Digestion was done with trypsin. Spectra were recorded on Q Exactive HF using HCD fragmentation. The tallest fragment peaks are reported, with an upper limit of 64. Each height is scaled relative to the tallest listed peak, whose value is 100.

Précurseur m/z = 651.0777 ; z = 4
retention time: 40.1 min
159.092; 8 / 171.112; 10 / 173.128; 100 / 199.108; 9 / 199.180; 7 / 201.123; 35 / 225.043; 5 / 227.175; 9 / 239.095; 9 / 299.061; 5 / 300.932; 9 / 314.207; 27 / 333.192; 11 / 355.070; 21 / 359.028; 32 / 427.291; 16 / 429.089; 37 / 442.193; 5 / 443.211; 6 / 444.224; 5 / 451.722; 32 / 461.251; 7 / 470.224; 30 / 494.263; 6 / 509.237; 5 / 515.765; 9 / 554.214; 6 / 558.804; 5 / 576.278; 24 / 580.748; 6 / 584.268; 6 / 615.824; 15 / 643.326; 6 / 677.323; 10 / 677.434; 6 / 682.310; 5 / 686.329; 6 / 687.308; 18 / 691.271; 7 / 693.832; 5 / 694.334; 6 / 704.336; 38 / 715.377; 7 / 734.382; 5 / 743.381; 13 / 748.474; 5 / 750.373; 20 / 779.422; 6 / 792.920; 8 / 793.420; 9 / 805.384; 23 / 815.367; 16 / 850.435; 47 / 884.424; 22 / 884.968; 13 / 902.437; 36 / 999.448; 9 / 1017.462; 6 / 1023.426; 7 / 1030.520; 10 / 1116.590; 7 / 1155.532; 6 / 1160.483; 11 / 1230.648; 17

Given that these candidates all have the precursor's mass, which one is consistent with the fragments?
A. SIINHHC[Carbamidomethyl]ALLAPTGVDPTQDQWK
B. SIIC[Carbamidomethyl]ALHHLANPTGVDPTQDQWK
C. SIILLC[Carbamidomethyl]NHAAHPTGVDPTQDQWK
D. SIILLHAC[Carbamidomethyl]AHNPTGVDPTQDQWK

Selected: D, SIILLHAC[Carbamidomethyl]AHNPTGVDPTQDQWK. Ion matches (b and y): 17 for A, 19 for B, 18 for C and 22 for D.

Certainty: confident, 99%
Peak labels:
imm W: 159.09
internal PT-CO: 171.11
a2: 173.13
internal PT: 199.11
internal II-CO: 199.18
b2: 201.12
internal II: 227.18
b3: 314.21
y2: 333.19
b4: 427.29
internal DPTQ: 442.19
y7-NH3++: 443.21
y3-NH3: 444.22
y7++: 451.72
y3: 461.25
internal PTGVD: 470.22
y8++: 509.24
b10++: 558.80
y4: 576.28
b11++: 615.82
y12-H2O++: 677.32
b6: 677.43
y12++: 686.33
y5-NH3: 687.31
y5: 704.34
b14-H2O++: 734.38
b14++: 743.38
b7: 748.47
b15++: 792.92
b15++ iso1: 793.42
y6: 805.38
b16++: 850.44
y7-H2O: 884.42
y7: 902.44
y8-H2O: 999.45
y8: 1017.46
b10: 1116.59
y10-H2O: 1155.53
b11: 1230.65